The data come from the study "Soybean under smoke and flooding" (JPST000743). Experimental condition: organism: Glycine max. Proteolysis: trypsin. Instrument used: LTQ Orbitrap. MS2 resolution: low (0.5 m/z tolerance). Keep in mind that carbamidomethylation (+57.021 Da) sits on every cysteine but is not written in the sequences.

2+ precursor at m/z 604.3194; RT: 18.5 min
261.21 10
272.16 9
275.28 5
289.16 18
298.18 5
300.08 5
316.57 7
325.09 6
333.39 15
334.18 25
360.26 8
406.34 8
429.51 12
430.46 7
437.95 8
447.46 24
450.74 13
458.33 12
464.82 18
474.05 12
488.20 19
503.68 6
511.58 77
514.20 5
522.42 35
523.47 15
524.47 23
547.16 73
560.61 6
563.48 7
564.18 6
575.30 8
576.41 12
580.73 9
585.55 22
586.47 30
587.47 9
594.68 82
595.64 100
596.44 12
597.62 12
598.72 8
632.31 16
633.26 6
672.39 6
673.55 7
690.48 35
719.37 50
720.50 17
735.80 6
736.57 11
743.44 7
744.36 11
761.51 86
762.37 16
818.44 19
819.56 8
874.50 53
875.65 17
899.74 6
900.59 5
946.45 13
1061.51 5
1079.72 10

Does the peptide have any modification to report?
No, there is none to report.

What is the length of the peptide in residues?
Peptide length = 11 residues.

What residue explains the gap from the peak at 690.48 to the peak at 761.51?
The interval measures 71.03 and matches alanine (A), residue mass 71.04.

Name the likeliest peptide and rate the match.
DAFLANEATKK, 99%

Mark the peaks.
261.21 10 none
272.16 9 none
275.28 5 y2+
289.16 18 none
298.18 5 none
300.08 5 none
316.57 7 none
325.09 6 none
333.39 15 none
334.18 25 b3+
360.26 8 none
406.34 8 none
429.51 12 none
430.46 7 none
437.95 8 y8++
447.46 24 y4+ or b4+
450.74 13 none
458.33 12 none
464.82 18 none
474.05 12 none
488.20 19 none
503.68 6 none
511.58 77 y9++
514.20 5 none
522.42 35 none
523.47 15 none
524.47 23 none
547.16 73 y10++
560.61 6 none
563.48 7 none
564.18 6 none
575.30 8 none
576.41 12 y5+
580.73 9 none
585.55 22 none
586.47 30 none
587.47 9 none
594.68 82 none
595.64 100 precursor-H2O++
596.44 12 none
597.62 12 none
598.72 8 none
632.31 16 b6+
633.26 6 b6+ isotope
672.39 6 y6-H2O+
673.55 7 y6-NH3+
690.48 35 y6+
719.37 50 none
720.50 17 none
735.80 6 none
736.57 11 none
743.44 7 none
744.36 11 b7-NH3+ or y7-NH3+
761.51 86 y7+
762.37 16 y7+ isotope
818.44 19 none
819.56 8 none
874.50 53 y8+
875.65 17 y8+ isotope
899.74 6 none
900.59 5 none
946.45 13 none
1061.51 5 b10+
1079.72 10 none

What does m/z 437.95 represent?
m/z 437.95 is assigned as y8++, that is, the last 8 residues (LANEATKK), charge 2+.

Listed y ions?
y2, y5, y6, y7, y8, y9 and y10.